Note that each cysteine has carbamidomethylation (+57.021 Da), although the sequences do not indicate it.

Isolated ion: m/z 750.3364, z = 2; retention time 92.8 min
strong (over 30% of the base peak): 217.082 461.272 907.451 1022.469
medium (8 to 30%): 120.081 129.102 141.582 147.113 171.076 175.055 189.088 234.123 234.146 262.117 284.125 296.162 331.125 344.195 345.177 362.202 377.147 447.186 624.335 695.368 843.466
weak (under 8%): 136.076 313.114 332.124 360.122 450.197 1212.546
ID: TDNFDPDAYVQSK - 0.99
Calculated monoisotopic mass: 1498.6576 Da
Mass error: +0.4 ppm
Cleavages seen: 10 of 12
Precursor neutral mass: 1498.658 Da
Assigned peaks:
- 147.113: y1
- 234.146: y2
- 362.202: y3
- 461.272: y4
- 624.335: y5
- 695.368: y6
- 907.451: y8
- 1022.469: y9
- 217.082: b2
- 331.125: b3
- 129.102: y1-H2O
- 344.195: y3-H2O
- 345.177: y3-NH3
- 313.114: b3-H2O
- 189.088: a2
- 234.123: internal-NF-CO
- 262.117: internal-NF
- 284.125: internal-PDA
- 377.147: internal-DNF
- 447.186: internal-PDAY
- 120.081: Imm-F
- 136.076: Imm-Y

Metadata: Proteins were subjected to digestion with trypsin. Spectrometer: Q Exactive.